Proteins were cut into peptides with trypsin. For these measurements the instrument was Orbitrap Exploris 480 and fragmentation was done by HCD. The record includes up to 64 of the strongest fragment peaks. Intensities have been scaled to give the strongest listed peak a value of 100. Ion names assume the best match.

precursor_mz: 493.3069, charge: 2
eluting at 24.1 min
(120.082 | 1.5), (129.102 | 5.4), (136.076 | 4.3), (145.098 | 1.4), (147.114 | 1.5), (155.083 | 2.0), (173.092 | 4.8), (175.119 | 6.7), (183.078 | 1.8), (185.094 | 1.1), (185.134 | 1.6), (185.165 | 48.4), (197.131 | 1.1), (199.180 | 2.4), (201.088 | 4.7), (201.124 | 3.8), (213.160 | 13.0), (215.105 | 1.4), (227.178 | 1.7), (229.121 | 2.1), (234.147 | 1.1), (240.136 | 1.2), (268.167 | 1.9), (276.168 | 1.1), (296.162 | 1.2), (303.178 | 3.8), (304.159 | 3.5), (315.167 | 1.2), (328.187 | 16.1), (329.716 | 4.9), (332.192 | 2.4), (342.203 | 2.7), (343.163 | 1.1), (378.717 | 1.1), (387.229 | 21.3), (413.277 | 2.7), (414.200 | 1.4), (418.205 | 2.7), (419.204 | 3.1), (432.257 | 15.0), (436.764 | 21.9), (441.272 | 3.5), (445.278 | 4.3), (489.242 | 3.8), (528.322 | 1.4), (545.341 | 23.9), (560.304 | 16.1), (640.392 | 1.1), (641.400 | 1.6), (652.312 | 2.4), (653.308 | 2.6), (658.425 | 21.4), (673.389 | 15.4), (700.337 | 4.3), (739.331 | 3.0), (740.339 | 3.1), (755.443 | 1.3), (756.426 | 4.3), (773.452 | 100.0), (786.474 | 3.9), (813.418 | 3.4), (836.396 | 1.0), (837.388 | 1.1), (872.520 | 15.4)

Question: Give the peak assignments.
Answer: 175.119 y1 +R, 304.159 y2 +E, 432.257 y3 +K, 545.341 y4 +L, 658.425 y5 +L, 329.716 y5^2, 773.452 y6 +D, 387.229 y6^2, 872.520 y7 +V, 436.764 y7^2, 213.160 b2 +LV, 328.187 b3 +D, 441.272 b4 +L, 641.400 y5-NH3, 755.443 y6-H2O, 756.426 y6-NH3, 378.717 y6-NH3^2, 185.165 a2, 413.277 a4, 199.180 int. LL-CO, 215.105 int. VD, 227.178 int. LL, 342.203 int. DLL

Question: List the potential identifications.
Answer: {"LVDLLKER": "near certain, 99%"}
Likely co-fragmented peptide: EKILGVPSYADAGR/3 at m/z 492.60, with 303.178 y3, 418.205 y4, 489.242 y5, 836.396 y8